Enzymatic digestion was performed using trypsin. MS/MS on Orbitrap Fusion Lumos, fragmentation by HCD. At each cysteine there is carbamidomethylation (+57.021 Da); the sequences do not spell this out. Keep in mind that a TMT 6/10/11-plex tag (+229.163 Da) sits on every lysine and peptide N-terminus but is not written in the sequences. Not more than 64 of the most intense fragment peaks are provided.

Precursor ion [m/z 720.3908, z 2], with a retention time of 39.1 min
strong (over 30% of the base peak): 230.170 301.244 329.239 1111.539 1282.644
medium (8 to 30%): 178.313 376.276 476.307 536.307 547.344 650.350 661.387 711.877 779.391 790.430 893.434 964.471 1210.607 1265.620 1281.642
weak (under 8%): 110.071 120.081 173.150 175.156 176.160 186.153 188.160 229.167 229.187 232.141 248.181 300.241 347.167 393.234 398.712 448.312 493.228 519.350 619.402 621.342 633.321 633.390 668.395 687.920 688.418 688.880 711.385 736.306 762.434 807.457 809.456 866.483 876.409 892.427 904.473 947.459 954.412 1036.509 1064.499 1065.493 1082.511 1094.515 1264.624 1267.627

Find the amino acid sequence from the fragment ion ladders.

Precursor neutral mass is 1438.767 Da (m/z 720.3908, charge state 2+).

y ions in order from the C-terminus, measured from water plus a proton (19.018):
y1 376.276: +357.258 = K(+229.16)
y2 536.307: +160.031 = C(+57.02)
y3 650.350: +114.043 = N
y4 779.391: +129.041 = E
y5 893.434: +114.043 = N
y6 964.471: +71.037 = A
y7 1111.539: +147.068 = F
End of the y ladder to MH+: 328.24 = V with the terminal +229.16

b series | from N-terminus | start H+ (1.007):
b1 329.239: +328.232 = V with the terminal +229.16
b2 476.307: +147.068 = F
b3 547.344: +71.037 = A
b4 661.387: +114.043 = N
b5 790.430: +129.043 = E
b6 904.473: +114.043 = N
b7 1064.499: +160.026 = C(+57.02)
Final b -> MH+ less water: 357.26 = K(+229.16)

VFANENCK is the matched peptide, and its calculated mass is 1438.764 Da.

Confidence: 0.99
Fragment ions:
120.08,F immonium
230.17,cleaved tag
301.24,a1
329.24,b1
376.28,y1
448.31,a2
476.31,b2
519.35,a3
536.31,y2
547.34,b3
633.32,y3-NH3
633.39,a4
650.35,y3
661.39,b4
711.39,prec-H2O^2
711.88,prec-NH3^2
762.43,a5
779.39,y4
790.43,b5
876.41,y5-NH3
893.43,y5
904.47,b6
964.47,y6
1036.51,a7
1064.50,b7
1065.49,b7 iso1
1094.52,y7-NH3
1111.54,y7